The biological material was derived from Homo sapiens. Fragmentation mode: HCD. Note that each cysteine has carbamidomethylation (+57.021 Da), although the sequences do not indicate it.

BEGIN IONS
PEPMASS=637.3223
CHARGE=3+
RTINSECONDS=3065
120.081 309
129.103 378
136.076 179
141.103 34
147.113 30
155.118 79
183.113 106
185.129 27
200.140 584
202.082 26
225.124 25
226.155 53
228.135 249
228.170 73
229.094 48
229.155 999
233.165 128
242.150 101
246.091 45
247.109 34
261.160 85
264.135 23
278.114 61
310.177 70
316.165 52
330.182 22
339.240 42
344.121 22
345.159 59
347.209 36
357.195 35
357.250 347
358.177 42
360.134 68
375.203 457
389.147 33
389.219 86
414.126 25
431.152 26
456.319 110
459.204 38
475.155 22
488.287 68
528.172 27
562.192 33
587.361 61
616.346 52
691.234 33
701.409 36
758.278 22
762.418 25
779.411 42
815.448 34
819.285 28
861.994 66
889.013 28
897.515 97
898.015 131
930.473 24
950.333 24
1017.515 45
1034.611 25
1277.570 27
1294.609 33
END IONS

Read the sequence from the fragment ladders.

The precursor at m/z 637.3223, charge 3+, has a neutral mass of 1908.945 Da.

y series, read from the C-terminus, starting from water plus a proton (19.018):
y2 229.155: +210.137 = a gap (could be L/I + P, in either order)
y3 357.250: +128.095 = K
y4 456.319: +99.069 = V
y5 587.361: +131.042 = M
y6 701.409: +114.048 = N
y7 815.448: +114.039 = N
y8 930.473: +115.025 = D
y9 1017.515: +87.042 = S
y11 1294.609: +277.094 = a gap (could be N + Y, in either order)
Gap between the last y ion and the whole peptide (MH+): 615.34 = unidentified residues

Start at 1.007 (a proton) and follow the b series from the N-terminus:
b2 228.135: +227.128 = a gap (could be A + R, or L/I + N, or Q + V, in either order)
b3 375.203: +147.068 = F
b4 488.287: +113.084 = L/I
b5 616.346: +128.059 = Q
b6 779.411: +163.065 = Y

Joining the ladders at b 779.411 and y 1017.515: 114.03 = N

That gives <gap 227.128>FLQYNSDNNMVK<gap 210.137>; these steps do not settle the rest. Read L as L or I.

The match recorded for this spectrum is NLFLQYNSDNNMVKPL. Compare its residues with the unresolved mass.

NL accounts for the 227.128 gap (calc. 227.127).
PL accounts for the 210.137 gap (calc. 210.137).
Calculated mass 1908.940 Da; observed 1908.945 Da.

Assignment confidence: almost certain
Annotated peaks: Imm-F (120.081), Imm-Y (136.076), a2 (200.140), internal-NS (202.082), internal-KP (226.155), b2 (228.135), internal-VK (228.170), internal-NN (229.094), y2 (229.155), internal-LF-CO (233.165), internal-LQ (242.150), internal-NM (246.091), internal-LF (261.160), internal-YN (278.114), y3-H2O (339.240), internal-DNN (344.121), internal-NMV (345.159), a3 (347.209), b3-H2O (357.195), y3 (357.250), b3-NH3 (358.177), internal-NNM (360.134), b3 (375.203), internal-FLQ (389.219), internal-NSDN (431.152), y4 (456.319), internal-NNMV (459.204), b4 (488.287), y5 (587.361), b5 (616.346), y6 (701.409), b6 (779.411), y7 (815.448), y8 (930.473), y9 (1017.515), y11 (1294.609)